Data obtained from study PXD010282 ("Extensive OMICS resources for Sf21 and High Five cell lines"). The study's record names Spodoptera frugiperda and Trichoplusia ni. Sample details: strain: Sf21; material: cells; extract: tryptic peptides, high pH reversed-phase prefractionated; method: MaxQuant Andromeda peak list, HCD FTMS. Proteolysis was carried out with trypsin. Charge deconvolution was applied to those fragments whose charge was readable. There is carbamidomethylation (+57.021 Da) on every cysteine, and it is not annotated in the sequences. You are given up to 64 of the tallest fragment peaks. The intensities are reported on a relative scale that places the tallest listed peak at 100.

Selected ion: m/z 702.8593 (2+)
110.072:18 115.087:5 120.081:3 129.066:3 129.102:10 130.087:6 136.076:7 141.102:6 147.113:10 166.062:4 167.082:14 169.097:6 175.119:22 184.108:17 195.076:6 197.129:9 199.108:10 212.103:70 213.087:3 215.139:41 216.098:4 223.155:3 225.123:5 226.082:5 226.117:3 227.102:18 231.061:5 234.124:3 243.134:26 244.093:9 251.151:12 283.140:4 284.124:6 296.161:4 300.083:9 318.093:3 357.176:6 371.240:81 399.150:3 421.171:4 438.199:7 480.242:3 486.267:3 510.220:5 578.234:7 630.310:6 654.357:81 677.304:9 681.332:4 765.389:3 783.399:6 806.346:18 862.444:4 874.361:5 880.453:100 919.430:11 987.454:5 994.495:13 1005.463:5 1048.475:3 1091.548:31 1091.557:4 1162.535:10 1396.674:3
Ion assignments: y8 at 880.453; y6 at 654.357; y3 at 371.240; int PN at 212.103; a2 at 215.139; y10 at 1091.548; b2 at 243.134; y1 at 175.119; int PE at 227.102; int PN-CO at 184.108; y9 at 994.495; int PE-CO at 199.108; int PV at 197.129; int PNPE at 438.199; int PAD at 284.124; int AP-CO at 141.102; y7 at 783.399; int AP at 169.097; b2-H2O at 225.123; int PEPAD at 510.220; int APN at 283.140; b3-H2O at 296.161; y8-H2O at 862.444; int PADPV at 480.242; int DP at 213.087; y4 at 486.267; y7-H2O at 765.389
Candidate peptides:
- EIAPNPEPADPVR | very strong
PTMs: none
Formula: C61H97N17O21
Monoisotopic mass: 1403.7045 Da